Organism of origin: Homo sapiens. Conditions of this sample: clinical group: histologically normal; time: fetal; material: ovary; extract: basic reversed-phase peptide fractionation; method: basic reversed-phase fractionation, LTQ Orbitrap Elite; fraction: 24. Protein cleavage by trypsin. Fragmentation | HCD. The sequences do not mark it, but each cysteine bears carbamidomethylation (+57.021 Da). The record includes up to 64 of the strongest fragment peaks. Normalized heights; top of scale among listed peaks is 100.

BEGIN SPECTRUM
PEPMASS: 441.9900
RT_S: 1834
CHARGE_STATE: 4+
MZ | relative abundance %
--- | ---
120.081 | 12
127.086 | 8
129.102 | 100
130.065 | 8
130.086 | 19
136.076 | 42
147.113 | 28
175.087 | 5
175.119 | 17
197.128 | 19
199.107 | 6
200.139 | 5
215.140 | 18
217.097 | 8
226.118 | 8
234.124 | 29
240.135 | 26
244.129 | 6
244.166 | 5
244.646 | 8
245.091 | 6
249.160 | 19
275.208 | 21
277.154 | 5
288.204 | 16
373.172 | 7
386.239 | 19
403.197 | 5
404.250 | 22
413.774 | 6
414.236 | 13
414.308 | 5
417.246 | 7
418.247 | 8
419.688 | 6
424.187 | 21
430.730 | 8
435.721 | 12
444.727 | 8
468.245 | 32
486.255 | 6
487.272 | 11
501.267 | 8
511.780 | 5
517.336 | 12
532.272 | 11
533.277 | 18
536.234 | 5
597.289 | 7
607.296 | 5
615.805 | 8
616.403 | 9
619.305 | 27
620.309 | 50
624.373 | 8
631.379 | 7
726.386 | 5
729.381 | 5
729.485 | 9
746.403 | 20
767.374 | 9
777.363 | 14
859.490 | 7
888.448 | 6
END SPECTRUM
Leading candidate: EIKDEKYIDNLEKK (high)
Modified residues: none
Calculated monoisotopic mass: 1763.9305 Da
Protein's organism: Homo sapiens
Precursor neutral mass: 1763.931 Da
Residues whose order the peaks leave open: E1-D4, E5-K6
Assigned peaks:
| m/z | ion |
|---|---|
| 129.102 | y1-H2O |
| 130.086 | y1-NH3 |
| 136.076 | immonium Y |
| 147.113 | y1 |
| 215.140 | a2 |
| 275.208 | y2 |
| 373.172 | internal KDE |
| 386.239 | y3-H2O |
| 404.250 | y3 |
| 444.727 | b7-H2O(2+) |
| 468.245 | b4-H2O |
| 486.255 | b4 |
| 501.267 | b8-H2O(2+) |
| 511.780 | y8(2+) |
| 517.336 | y4 |
| 536.234 | internal DEKY |
| 597.289 | b5-H2O |
| 615.805 | b10-H2O(2+) |
| 631.379 | y5 |
| 729.381 | y6-NH3 |
| 746.403 | y6 |
| 859.490 | y7 |
| 888.448 | b7-H2O |